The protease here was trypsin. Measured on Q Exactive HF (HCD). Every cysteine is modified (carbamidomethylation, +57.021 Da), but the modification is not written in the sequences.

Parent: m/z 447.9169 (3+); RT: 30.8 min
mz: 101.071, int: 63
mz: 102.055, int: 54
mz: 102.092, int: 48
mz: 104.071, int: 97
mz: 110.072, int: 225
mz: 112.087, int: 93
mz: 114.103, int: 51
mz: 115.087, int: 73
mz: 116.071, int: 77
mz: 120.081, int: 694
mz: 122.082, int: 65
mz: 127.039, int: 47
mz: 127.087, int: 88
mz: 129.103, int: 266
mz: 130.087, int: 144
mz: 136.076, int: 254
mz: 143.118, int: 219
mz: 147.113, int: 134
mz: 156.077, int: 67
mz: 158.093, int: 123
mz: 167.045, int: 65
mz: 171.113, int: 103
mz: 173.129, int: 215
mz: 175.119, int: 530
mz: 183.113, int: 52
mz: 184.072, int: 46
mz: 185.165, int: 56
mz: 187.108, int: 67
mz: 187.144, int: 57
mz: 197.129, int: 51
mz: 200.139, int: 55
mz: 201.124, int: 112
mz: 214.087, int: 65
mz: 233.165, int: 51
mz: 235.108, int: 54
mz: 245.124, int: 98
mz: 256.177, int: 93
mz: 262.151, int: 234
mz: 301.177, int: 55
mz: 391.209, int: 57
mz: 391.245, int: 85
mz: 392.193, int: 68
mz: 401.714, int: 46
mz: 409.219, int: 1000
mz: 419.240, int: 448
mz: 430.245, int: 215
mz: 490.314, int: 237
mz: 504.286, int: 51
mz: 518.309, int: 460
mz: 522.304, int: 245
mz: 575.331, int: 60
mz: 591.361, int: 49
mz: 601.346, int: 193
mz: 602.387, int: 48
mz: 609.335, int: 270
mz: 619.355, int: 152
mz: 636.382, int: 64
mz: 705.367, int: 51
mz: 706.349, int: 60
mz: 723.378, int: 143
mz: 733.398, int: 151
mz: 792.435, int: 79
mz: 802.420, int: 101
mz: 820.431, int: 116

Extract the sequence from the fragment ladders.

The precursor has m/z 447.9169 and charge 3+, which gives a neutral mass of 1340.729 Da.

y ions in order from the C-terminus, measured from water plus a proton (19.018):
y1 175.119: +156.101 = R
y2 262.151: +87.032 = S
y3 409.219: +147.068 = F
y4 522.304: +113.085 = L/I
y5 609.335: +87.031 = S
y6 723.378: +114.043 = N
From the last y ion to the whole peptide (MH+): 618.36 = a gap, not read here

b series, N-terminal residue first, counted from a proton (1.007):
b2 256.177: +255.170 = perhaps R + V (order unknown)
b3 419.240: +163.063 = Y
b4 518.309: +99.069 = V
b5 619.355: +101.046 = T
b6 733.398: +114.043 = N
b7 820.431: +87.033 = S

Putting the steps together: [255.170 Da]YVTNSLFSR. This is not a full sequence. I and L are not distinguished.

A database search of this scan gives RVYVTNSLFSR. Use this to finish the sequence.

- RV: calculated 255.170, observed 255.170
Total: 1340.720 Da calculated, 1340.729 Da from the precursor.

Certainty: near certain, 99%
Fragment ions: immonium R-NH3 112.087, b2-NH3 2+ 120.081, immonium Y 136.076, y1-NH3 158.093, int VT-CO 173.129, y1 175.119, int VT-H2O 183.113, int VT 201.124, int FS 235.108, y2-NH3 245.124, b2 256.177, y2 262.151, b5-H2O 2+ 301.177, y3-H2O 391.209, a3 391.245, y3-NH3 392.193, b7-H2O 2+ 401.714, y3 409.219, b3 419.240, a4 490.314, b4 518.309, y4 522.304, a5 591.361, b5-H2O 601.346, y5 609.335, b5 619.355, y6-H2O 705.367, y6-NH3 706.349, y6 723.378, b6 733.398, a7 792.435, b7-H2O 802.420, b7 820.431